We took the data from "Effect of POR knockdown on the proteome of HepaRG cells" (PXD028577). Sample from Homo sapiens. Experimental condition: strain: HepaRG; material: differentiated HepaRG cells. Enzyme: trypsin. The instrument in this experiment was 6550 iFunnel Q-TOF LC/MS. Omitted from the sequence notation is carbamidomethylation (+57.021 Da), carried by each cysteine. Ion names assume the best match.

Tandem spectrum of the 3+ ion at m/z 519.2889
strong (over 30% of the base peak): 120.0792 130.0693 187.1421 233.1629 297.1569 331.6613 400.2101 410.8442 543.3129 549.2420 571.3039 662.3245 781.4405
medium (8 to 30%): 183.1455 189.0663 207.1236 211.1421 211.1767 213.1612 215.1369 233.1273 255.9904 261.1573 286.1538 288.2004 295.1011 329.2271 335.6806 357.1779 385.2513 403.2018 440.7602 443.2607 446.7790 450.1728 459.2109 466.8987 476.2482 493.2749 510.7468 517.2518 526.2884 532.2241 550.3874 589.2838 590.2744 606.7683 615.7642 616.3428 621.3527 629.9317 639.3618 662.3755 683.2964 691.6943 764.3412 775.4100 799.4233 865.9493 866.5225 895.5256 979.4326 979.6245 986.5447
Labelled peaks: y3 at 450.1728, y4 at 549.2420, y5 at 662.3245, y6 at 775.4100, y8^2 at 493.2749, b2 at 215.1369, b5 at 571.3039, b7 at 781.4405, a2 at 187.1421, a5 at 543.3129
Proposed peptides: {"LTDQLPLIIVCDR": 0.99}
Monoisotopic mass: 1554.8440 Da | Error: +0.6 ppm | Intensity explained: 30% | Observed mass: 1554.845 Da | Residues the ladder does not order: L1-T2, D3-L5, P6-L7, C11-R13